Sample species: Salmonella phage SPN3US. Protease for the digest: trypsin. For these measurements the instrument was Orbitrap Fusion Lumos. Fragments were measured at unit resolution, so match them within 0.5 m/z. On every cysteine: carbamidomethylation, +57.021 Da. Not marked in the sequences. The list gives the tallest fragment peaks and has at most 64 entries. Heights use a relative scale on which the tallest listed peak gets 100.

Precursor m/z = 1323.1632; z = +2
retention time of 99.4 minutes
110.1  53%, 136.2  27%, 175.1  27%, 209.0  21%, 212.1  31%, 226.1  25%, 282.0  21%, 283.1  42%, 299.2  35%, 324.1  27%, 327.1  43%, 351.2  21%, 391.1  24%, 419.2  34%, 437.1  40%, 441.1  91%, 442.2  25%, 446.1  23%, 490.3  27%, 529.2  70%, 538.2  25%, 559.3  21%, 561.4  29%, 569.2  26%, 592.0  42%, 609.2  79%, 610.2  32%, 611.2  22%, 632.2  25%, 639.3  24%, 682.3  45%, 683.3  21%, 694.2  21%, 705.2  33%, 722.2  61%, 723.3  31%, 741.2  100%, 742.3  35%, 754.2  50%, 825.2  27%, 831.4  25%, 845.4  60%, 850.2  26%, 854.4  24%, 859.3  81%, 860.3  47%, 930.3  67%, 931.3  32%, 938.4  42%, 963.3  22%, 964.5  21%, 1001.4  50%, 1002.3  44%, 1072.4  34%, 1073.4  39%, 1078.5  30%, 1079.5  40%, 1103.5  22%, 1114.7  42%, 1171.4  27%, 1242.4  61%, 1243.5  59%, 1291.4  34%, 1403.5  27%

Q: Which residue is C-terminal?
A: Q, glutamine.

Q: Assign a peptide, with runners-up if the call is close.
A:
1) YYNPAIHAAAFALPQYLHDALSAQ [99%]

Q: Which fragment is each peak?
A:
imm H 110.1
a2 299.2
b2 327.1
b3 441.1
b3 isotope 442.2
b4 538.2
b5 609.2
b5 isotope 610.2
a6 694.2
b6 722.2
b6 isotope 723.3
y7 741.2
y7 isotope 742.3
a7 831.4
y8 854.4
b7 859.3
b7 isotope 860.3
b8 930.3
b8 isotope 931.3
b9 1001.4
b10 1072.4
y21++ 1103.5
y11 1242.4
y11 isotope 1243.5
b13 1403.5

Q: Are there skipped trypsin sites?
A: No, none.